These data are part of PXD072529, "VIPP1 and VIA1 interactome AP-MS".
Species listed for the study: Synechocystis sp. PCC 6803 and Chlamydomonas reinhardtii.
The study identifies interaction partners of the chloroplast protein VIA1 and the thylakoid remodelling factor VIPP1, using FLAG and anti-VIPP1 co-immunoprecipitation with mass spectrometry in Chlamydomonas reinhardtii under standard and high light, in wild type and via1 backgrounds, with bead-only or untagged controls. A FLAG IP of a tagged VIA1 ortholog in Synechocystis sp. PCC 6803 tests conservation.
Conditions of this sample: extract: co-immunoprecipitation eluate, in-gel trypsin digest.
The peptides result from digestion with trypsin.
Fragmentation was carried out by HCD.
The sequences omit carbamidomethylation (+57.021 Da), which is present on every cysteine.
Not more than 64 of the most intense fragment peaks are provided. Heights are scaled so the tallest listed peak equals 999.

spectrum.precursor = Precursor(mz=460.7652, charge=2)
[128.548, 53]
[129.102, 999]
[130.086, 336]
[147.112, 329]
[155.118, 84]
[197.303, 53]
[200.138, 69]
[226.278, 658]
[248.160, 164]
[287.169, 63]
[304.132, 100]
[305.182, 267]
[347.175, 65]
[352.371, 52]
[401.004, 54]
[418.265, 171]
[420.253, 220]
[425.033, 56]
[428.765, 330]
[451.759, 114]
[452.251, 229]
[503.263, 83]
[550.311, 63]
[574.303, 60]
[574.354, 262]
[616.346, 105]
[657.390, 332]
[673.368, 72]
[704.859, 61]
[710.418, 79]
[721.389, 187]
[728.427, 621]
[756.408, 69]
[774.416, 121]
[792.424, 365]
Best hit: KAM[Oxidation]GVLGTK
Assignment confidence: 99%
Calculated mass: 919.5161 Da | Precursor error: -0.3 ppm | Cleavages seen: 7 of 8 | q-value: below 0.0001 | Species: Chlamydomonas reinhardtii
Matched peaks:
y1-H2O	129.102
y1-NH3	130.086
y1	147.112
b2	200.138
y2	248.160
y3-H2O	287.169
int(M[Oxidation]GV)	304.132
y3	305.182
b3	347.175
y4	418.265
p-CH4SO++	428.765
p-H2O++	451.759
p-NH3++	452.251
b5	503.263
y6	574.354
b6	616.346
y7-CH4SO	657.390
b7	673.368
b8-CH4SO	710.418
y7	721.389
y8-CH4SO	728.427
b8-H2O	756.408
b8	774.416
y8	792.424